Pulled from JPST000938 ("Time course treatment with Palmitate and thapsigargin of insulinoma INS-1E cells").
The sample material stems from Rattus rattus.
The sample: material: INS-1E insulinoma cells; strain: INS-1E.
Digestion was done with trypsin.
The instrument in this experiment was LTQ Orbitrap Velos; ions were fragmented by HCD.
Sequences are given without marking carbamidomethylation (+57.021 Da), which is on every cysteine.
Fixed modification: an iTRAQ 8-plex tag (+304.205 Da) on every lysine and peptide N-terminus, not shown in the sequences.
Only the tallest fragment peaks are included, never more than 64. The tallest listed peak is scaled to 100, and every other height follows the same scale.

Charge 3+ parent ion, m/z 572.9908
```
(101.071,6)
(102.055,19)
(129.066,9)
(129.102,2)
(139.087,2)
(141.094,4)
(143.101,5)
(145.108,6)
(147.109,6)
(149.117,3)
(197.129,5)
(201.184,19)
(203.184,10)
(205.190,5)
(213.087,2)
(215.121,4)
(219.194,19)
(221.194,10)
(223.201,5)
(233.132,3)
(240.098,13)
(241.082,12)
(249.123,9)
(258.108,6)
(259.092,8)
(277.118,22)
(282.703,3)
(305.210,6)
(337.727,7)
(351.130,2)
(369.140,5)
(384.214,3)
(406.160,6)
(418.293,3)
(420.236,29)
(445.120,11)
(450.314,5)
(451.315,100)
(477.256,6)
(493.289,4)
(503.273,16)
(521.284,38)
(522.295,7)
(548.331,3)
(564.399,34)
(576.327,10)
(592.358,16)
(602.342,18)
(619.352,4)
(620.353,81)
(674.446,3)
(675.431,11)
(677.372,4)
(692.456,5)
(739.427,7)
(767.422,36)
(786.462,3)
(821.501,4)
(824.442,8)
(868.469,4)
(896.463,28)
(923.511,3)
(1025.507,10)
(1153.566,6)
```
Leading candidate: DTVFEEQIK
Confidence in the match: confident, 99%
PTMs: only the fixed ones; Monoisotopic mass: 1715.9555 Da; Cleavages seen: 8 of 8; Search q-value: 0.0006; From protein: Unconventional myosin-Va (Myo5a, Q9QYF3); Order not shown by the fragments: none
Annotated peaks: 101.071 = imm(Q); 102.055 = imm(E); 240.098 = int. EQ-H2O; 241.082 = int. EE-H2O; 249.123 = int. FE-CO; 258.108 = int. EQ; 259.092 = int. EE; 277.118 = int. FE; 282.703 = y2++; 305.210 = whole tag; 406.160 = int. FEE; 420.236 = b1; 451.315 = y1; 493.289 = a2; 503.273 = b2-H2O; 521.284 = b2; 522.295 = b2 13C; 564.399 = y2; 592.358 = a3; 602.342 = b3-H2O; 620.353 = b3; 674.446 = y3-H2O; 675.431 = y3-NH3; 692.456 = y3; 739.427 = a4; 767.422 = b4; 821.501 = y4; 868.469 = a5; 896.463 = b5; 1025.507 = b6; 1153.566 = b7